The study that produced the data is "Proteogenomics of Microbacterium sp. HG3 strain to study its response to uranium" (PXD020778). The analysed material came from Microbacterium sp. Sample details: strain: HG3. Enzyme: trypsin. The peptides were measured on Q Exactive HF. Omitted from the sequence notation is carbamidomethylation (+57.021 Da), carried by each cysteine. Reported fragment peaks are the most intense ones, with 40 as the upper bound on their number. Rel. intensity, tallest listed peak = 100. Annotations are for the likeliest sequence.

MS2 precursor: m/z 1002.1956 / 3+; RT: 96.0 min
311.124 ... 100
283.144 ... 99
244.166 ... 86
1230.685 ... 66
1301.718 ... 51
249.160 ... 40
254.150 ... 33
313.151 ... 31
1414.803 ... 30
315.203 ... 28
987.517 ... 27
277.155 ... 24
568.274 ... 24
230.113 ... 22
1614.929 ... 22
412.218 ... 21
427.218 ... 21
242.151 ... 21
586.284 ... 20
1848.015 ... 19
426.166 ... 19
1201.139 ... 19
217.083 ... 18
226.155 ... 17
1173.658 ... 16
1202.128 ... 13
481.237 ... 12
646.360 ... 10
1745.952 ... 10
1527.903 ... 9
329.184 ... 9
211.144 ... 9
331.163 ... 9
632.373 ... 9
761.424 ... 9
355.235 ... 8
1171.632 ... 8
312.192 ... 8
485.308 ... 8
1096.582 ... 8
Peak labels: 244.166 y2 +PK; 315.203 y3 +A; 485.308 y5 +GL; 632.373 y6 +F; 761.424 y7 +E; 1173.658 y12; 1230.685 y13 +G; 1301.718 y14 +A; 1414.803 y15 +L; 1527.903 y16 +L; 1614.929 y17 +S; 1745.952 y18 +M; 1201.139 y25^2; 329.184 b4; 226.155 y2-18; 254.150 b3-18; 412.218 b5-18; 586.284 b7-18; 211.144 int PL; 217.083 int TD; 230.113 int TAG; 242.151 int LAG; 312.192 int PLT; 331.163 int TAGT; 355.235 int LLAG; 427.218 int PLTD
Peptide call: VTAGTSSPLTDGATMSLLAGGGAVKEFGLAPK (90%)
Elemental formula: C131H218N34O44S | Precursor error: +2.1 ppm | Intensity explained: 57% | Bonds covered: 14 of 31 | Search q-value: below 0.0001 | Precursor neutral mass: 3003.565 Da